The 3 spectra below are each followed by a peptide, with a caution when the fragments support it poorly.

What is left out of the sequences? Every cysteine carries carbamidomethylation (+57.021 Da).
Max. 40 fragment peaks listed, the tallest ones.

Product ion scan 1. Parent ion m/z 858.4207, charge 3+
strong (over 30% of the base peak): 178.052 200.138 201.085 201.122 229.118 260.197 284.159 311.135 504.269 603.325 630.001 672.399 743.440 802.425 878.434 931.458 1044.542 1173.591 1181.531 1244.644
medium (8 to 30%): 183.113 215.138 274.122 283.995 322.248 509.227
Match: LDGETTDLQDQIAELQ(+0.98)AQVDELK 0.90
Molecular formula: C108H177N27O45
Bonds covered: 9 of 22
Protein: Myosin-10 (Myh10, Q61879)
Peak annotations: 802.43: y7 | 1244.64: y11 | 931.46: y8 | 504.27: y4 | 260.20: y2 | 229.12: b2 | 1173.59: y10 | 201.12: a2 | 1044.54: y9 | 201.09: AE internal | 603.33: y5

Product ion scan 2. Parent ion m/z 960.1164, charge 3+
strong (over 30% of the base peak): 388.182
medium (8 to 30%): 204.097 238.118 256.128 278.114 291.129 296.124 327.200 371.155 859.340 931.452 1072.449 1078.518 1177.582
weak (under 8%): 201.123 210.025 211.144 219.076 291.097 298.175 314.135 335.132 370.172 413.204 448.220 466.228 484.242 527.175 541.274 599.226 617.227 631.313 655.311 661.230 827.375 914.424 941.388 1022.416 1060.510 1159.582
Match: IGYNPDTVAFVPISGWNGDNMLEPSAN 0.90
Molecular formula: C128H188N32O42S
Bonds covered: 7 of 26
Protein: Elongation factor 1-alpha 1 (Eef1a1, P10126)
Specificity: one end was not made by the enzyme
Peak annotations: 388.18: y4 | 204.10: y2 | 238.12: PSA-H2O internal | 371.16: y4-NH3 | 256.13: PSA internal | 296.12: PDT-H2O internal | 931.45: b9 | 1177.58: b11 | 278.11: YN internal | 1078.52: b10 | 291.13: y3 | 201.12: TV internal | 298.18: PIS internal | 484.24: PDTVA internal | 314.14: PDT internal | 541.27: PISGW internal | 914.42: b9-NH3 | 448.22: b4 | 335.13: GYN internal | 1159.58: b11-H2O | 211.14: PI internal | 370.17: y4-H2O | 413.20: PDTV internal | 1060.51: b10-H2O

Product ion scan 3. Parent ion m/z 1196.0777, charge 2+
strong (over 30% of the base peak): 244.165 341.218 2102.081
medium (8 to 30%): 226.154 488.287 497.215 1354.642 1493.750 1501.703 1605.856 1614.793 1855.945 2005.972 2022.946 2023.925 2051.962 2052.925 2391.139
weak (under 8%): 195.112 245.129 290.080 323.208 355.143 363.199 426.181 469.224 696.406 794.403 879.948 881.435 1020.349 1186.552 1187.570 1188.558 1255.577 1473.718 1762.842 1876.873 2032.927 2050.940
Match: ECPPCAAPDLLGGPSVFIFPPK with a sodium ion in place of a proton (+21.982 Da); the site is not settled 0.40
Peak annotations: 341.22: y3 | 244.17: y2 | 2102.08: y20 | 1605.86: y15 | 497.22: PPCAA internal | 2391.14: precursor | 2022.95: a19 | 488.29: y4 | 226.15: y2-H2O | 290.08: b2 | 195.11: PP internal | 2050.94: b19 | 1187.57: precursor-NH3++ | 355.14: CPP internal | 1020.35: b9 | 426.18: PPCA internal | 323.21: y3-H2O | 2032.93: b19-H2O | 245.13: FP internal

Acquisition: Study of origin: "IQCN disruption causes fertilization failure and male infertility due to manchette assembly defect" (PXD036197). The specimen is from Mus musculus. The study examines how loss of the IQ-motif protein IQCN causes sperm head defects and fertilization failure. Calmodulin was immunoprecipitated from testes of wild-type and Iqcn knockout mice (two per group) and co-precipitated proteins were quantified label-free by LC-MS to find calmodulin-binding proteins altered by IQCN loss. Protein digestion was performed with trypsin. Spectrometer: Q Exactive HF. Multiply charged fragments may be listed at their singly charged m/z, since the data were charge-deconvoluted.